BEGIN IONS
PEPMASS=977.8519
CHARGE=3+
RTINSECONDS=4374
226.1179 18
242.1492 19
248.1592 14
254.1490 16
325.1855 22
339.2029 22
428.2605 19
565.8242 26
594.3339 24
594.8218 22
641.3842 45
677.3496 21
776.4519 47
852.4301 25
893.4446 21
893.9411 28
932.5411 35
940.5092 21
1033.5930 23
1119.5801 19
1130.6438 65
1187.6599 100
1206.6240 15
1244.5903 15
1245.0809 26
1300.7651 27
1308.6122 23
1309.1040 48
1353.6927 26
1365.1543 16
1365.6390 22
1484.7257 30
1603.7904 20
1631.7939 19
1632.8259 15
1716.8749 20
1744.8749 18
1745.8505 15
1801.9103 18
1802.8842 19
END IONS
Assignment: AGLQDPNRPIGSFMFLGPTGVGKTELTK
Match probability: 0.90
Alternative assignments: nothing close
Formula: C131H211N35O39S | Calculated monoisotopic mass: 2930.5324 Da | Intensity explained: 55% | Backbone bonds with an ion: 13 of 27 | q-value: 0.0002 | Residues the ladder does not order: A1-L3, Q4-R8, P9-G11, G20-V21, G22-L26, T27-K28
Labelled peaks: 242.1492: b3, 248.1592: y2, 565.8242: y11++, 594.3339: y12++, 677.3496: b13++, 776.4519: y7, 852.4301: b8, 932.5411: y9, 1033.5930: y10, 1119.5801: b11, 1130.6438: y11, 1187.6599: y12, 1206.6240: b12, 1300.7651: y13, 1353.6927: b13, 1484.7257: b14, 1631.7939: b15, 1744.8749: b16, 1801.9103: b17

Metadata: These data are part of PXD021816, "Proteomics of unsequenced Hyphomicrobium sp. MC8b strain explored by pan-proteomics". The origin of the sample is Hyphomicrobium sp. MC8b. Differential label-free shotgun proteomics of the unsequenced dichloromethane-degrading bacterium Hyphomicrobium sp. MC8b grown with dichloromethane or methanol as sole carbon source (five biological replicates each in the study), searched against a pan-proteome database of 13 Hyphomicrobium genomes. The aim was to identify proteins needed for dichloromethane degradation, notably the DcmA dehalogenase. Sample conditions: strain: MC8b; material: cells; medium: mineral minimal medium; time: exponential phase; genome: PRJEB40967. For digestion, trypsin was used. MS used: Q Exactive HF.